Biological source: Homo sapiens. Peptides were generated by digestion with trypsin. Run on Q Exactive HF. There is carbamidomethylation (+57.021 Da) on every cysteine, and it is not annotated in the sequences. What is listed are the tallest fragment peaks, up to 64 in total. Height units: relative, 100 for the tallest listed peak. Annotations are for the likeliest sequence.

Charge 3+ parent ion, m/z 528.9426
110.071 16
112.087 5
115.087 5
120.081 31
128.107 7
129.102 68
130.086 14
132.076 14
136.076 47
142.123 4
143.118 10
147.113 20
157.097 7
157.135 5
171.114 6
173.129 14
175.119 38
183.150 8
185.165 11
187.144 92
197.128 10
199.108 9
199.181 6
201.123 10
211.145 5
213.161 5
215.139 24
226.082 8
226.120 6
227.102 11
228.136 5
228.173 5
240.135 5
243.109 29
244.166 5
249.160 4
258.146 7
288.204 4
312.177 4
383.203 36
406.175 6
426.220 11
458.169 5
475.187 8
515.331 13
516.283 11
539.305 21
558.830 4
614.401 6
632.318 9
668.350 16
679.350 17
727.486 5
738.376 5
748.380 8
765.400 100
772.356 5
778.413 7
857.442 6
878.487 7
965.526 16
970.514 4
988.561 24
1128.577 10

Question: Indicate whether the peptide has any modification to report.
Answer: Negative.

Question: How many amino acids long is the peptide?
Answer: Residue count: 13.

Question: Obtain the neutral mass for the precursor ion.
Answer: 1583.806 Da, the result of (m/z minus 1.00728) times 3.

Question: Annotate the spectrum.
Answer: immonium H (110.071); immonium R-NH3 (112.087); immonium Y (136.076); int. SI-CO (173.129); y1 (175.119); int. IP-CO (183.150); a2 (187.144); b2-H2O (197.128); int. PE-CO (199.108); int. SI (201.123); int. IP (211.145); b2 (215.139); int. PE (227.102); int. LN (228.136); int. NQ (243.109); y2 (312.177); y6++ (383.203); int. NQY (406.175); y3 (426.220); y4 (539.305); y5 (668.350); y6-NH3 (748.380); y6 (765.400); y7 (878.487); y9 (1128.577)

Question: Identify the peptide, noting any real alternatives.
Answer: TLNQYSIPEINHR
Posterior probability: 99%

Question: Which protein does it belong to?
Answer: Carbohydrate sulfotransferase 11 (CHST11, Q9NPF2), residues 163 to 175.

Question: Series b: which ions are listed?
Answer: b2.

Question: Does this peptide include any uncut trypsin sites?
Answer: No, none.